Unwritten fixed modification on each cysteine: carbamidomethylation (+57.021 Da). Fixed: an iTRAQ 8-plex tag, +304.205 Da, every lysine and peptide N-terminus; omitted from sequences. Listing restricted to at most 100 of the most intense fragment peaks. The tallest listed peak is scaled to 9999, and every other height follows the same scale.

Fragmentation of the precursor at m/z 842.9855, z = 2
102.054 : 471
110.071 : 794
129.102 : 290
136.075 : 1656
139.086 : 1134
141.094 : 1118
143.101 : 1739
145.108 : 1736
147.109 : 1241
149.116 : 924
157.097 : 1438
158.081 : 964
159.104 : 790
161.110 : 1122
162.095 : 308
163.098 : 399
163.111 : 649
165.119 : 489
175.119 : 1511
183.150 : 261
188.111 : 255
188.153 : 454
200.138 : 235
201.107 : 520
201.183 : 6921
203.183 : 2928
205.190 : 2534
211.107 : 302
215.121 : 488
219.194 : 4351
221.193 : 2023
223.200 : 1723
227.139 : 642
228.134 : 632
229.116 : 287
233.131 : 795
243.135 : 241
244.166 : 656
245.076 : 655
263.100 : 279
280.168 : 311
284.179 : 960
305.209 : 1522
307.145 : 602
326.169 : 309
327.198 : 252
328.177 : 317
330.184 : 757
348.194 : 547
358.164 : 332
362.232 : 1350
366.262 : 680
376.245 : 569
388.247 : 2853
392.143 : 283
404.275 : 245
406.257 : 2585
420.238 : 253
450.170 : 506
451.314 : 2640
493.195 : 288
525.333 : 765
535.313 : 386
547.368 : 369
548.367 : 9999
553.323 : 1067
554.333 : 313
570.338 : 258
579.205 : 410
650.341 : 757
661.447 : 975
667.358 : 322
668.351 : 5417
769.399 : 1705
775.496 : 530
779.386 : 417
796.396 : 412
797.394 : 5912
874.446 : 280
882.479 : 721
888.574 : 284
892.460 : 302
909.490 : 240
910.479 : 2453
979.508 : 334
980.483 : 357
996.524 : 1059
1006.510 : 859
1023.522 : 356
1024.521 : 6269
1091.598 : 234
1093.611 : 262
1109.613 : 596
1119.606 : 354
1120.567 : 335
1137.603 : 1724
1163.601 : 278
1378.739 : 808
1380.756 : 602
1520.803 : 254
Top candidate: TFDELNLPK - confident, 99%
Modifications: only the fixed ones | Calculated mass: 1683.9657 Da | Intensity explained: 49% | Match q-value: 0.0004 | Protein: RNA helicase (PTTT1_LOCUS40866, A0A8J9TUN7) | Protein's organism: Phaeodactylum tricornutum | Observed mass: 1683.956 Da | Order not shown by the fragments: none
Fragment assignments: y2 = 548.367; b6 = 1024.521; b4 = 797.394; b3 = 668.351; y4++ = 388.247; y1 = 451.314; b1 = 406.257; b5 = 910.479; b7 = 1137.603; a4 = 769.399; intact tag = 305.209; b2 = 553.323; a6 = 996.524; y3 = 661.447; b6-H2O = 1006.510; a2 = 525.333; b3-H2O = 650.341; a5 = 882.479; int. DE = 245.076; int. LN = 228.134; a7 = 1109.613; y4 = 775.496; immonium E = 102.054; b4-H2O = 779.386; b2-H2O = 535.313; b7-H2O = 1119.606; b7-NH3 = 1120.567; b5-H2O = 892.460; y5 = 888.574; int. FDE = 392.143; int. FD = 263.100; int. LN-CO = 200.138

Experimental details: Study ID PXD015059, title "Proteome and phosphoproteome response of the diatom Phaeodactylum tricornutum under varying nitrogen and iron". This sample is of Phaeodactylum tricornutum origin. Sample details: material: cells. Cleaved with trypsin. For these measurements the instrument was LTQ Orbitrap Velos.